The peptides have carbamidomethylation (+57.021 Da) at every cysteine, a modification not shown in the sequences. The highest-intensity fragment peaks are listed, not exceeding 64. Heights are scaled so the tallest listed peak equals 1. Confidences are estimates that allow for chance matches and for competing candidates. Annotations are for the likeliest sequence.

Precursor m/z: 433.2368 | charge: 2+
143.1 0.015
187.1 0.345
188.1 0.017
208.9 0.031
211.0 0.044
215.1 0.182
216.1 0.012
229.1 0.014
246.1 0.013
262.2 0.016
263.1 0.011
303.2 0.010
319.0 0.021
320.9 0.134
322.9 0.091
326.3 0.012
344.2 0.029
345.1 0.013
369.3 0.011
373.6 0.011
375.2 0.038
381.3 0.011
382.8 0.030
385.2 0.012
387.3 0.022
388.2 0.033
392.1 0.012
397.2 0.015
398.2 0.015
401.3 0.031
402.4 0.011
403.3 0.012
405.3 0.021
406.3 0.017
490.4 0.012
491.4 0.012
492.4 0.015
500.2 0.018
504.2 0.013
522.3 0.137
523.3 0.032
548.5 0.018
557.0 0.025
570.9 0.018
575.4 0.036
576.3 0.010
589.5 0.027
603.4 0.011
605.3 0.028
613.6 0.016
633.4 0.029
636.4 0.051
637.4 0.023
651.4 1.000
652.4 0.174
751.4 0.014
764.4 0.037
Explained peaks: y3+ +IS[+27.9949]K 375.2, y4+ +F 522.3, y5+ +E 651.4, y6+ +L 764.4, y6++ 382.8, b2+ +TL 215.1, b3+ +E 344.2, y5-H2O+ 633.4, a2+ 187.1, y4+ isotope 523.3, y5+ isotope 652.4
Proposed peptides: {"TLEFIS[+27.9949]K": "90%"}
Precursor mass error: -0.3 ppm
Matched intensity: 66%
Backbone bonds with an ion: 4 of 6
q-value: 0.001
From protein: Uncharacterized protein (TCDM_06825, V5BFQ6)
Organism: Trypanosoma cruzi
Neutral mass: 864.459 Da
Order not fixed by the main ion series: I5-K7

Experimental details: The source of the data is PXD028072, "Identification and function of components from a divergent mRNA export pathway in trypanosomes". The biological material was derived from Trypanosoma cruzi Dm28c. Recorded for this sample: strain: Dm28c; treatment: pull-down bait TcSub2. For digestion, trypsin was used. Measured on LTQ Orbitrap XL ETD. Fragment m/z values are accurate only to about 0.5.